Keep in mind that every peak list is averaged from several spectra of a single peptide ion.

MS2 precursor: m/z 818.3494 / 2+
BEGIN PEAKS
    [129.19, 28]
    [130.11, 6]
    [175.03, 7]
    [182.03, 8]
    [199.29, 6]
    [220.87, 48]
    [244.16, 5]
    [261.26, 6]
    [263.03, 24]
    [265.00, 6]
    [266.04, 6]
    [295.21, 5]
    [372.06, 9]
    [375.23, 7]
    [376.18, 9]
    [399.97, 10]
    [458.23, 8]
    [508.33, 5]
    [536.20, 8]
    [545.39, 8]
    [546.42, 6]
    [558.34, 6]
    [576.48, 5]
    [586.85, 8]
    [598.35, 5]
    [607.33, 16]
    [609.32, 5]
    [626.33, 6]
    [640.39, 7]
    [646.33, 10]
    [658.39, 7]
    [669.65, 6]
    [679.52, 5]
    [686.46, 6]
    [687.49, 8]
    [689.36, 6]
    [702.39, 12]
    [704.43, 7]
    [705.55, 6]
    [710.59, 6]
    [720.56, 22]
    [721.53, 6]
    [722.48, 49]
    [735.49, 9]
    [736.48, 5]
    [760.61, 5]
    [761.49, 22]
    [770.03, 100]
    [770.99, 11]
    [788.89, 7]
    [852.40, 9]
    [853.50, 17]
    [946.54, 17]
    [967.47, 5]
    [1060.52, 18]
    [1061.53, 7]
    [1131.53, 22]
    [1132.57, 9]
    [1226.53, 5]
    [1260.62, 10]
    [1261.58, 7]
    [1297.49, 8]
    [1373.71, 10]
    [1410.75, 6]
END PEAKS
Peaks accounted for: 175.03 y1 +R, 458.23 y4 +GPE, 545.39 y5 +S, 646.33 y6 +T, 761.49 y7 +D, 946.54 y9 +GQ, 1060.52 y10 +N, 1131.53 y11 +A, 1260.62 y12 +E, 1373.71 y13 +L, 687.49 y13 2+, 263.03 b2 +DM[Oxidation], 376.18 b3 +L, 558.34 b5-H2O, 1061.53 y10 iso1, 1132.57 y11 iso1, 1261.58 y12 iso1
Putative peptide: DM[Oxidation]LEANGQDTSGPER
ID confidence: confident, 99%
Modifications: oxidation on M2; Monoisotopic mass: 1634.6842 Da; Explained intensity: 27%; Taxon: Zea mays; Order taken from the database: D1-M2, G7-Q8, G12-E14

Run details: Derived from Zea mays. The fragments were produced by HCD. The fragment scans are low resolution (about ±0.5 m/z).